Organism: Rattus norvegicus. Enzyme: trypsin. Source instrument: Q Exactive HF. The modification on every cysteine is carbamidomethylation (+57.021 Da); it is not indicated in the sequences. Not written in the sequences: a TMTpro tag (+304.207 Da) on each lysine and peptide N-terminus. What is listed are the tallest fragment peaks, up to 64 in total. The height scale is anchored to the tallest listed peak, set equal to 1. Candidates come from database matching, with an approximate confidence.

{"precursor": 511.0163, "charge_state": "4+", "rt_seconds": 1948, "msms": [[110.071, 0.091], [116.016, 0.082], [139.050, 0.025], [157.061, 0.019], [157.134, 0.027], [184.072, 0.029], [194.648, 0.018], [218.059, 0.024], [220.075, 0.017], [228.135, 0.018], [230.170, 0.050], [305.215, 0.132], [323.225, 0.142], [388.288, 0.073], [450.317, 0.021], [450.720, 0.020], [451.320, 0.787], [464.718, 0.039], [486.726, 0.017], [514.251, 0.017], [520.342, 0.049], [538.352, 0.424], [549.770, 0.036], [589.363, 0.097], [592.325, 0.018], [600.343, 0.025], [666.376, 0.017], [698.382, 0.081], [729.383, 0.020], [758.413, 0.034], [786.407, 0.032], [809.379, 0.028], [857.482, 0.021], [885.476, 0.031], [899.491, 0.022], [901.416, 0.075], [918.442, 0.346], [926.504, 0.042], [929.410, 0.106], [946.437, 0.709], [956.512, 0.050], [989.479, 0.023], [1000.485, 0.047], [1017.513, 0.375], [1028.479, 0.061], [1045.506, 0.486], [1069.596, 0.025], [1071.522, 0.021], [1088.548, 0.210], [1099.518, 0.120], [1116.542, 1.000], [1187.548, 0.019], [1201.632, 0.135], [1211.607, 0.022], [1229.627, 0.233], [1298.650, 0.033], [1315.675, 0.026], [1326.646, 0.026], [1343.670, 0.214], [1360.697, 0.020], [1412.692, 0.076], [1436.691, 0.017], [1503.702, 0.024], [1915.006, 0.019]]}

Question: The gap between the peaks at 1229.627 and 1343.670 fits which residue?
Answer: Difference 114.043, in line with asparagine (N) (residue mass 114.043).

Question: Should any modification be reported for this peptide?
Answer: Nope.

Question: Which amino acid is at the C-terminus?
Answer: It is lysine (K).

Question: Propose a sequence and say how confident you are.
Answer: CGETGHVAINCSK
How sure: 0.99

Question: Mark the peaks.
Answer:
110.071 Imm-H
228.135 int IN
305.215 whole tag
451.320 y1
464.718 b6-H2O(2+)
514.251 b7-H2O(2+)
520.342 y2-H2O
538.352 y2
549.770 b8-H2O(2+)
698.382 y3
809.379 b5
918.442 a6
946.437 b6
1017.513 a7
1045.506 b7
1088.548 a8
1116.542 b8
1201.632 a9
1211.607 b9-H2O
1229.627 b9
1315.675 a10
1326.646 b10-NH3
1343.670 b10
1503.702 b11

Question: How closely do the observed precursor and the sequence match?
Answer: The error is -0.8 ppm, given a calculated m/z of 511.0167.